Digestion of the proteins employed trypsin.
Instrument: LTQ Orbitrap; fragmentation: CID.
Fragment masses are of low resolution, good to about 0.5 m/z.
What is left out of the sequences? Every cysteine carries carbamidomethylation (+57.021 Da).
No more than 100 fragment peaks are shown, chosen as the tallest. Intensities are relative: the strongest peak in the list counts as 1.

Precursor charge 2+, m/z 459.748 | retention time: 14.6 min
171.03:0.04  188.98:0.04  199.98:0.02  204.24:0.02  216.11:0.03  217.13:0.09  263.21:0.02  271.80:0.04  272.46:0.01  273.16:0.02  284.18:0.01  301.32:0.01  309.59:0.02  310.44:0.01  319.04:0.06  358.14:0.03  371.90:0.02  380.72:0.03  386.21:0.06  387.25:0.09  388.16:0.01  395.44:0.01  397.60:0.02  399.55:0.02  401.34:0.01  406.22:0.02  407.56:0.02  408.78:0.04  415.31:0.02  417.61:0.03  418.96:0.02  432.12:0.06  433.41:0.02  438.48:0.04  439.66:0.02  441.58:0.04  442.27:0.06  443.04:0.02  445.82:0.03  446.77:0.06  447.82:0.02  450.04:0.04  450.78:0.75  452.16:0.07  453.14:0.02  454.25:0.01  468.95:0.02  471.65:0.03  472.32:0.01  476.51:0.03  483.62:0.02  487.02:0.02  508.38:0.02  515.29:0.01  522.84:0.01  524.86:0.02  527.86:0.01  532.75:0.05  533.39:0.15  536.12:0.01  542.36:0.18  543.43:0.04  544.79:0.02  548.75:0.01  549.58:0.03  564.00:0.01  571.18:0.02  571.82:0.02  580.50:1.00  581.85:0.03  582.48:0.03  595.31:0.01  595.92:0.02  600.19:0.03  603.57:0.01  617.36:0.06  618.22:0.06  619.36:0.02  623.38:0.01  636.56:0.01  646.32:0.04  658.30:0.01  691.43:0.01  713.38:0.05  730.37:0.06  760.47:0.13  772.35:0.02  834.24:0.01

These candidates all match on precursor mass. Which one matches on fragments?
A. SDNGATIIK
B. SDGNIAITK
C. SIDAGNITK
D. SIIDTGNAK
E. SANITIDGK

Option E.

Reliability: very high
Peaks accounted for:
b3 273.16
y3 319.04
b4 386.21
precursor-H2O++ 450.78
y5 533.39
b6-H2O 582.48
b6 600.19
y6 646.32
y7 760.47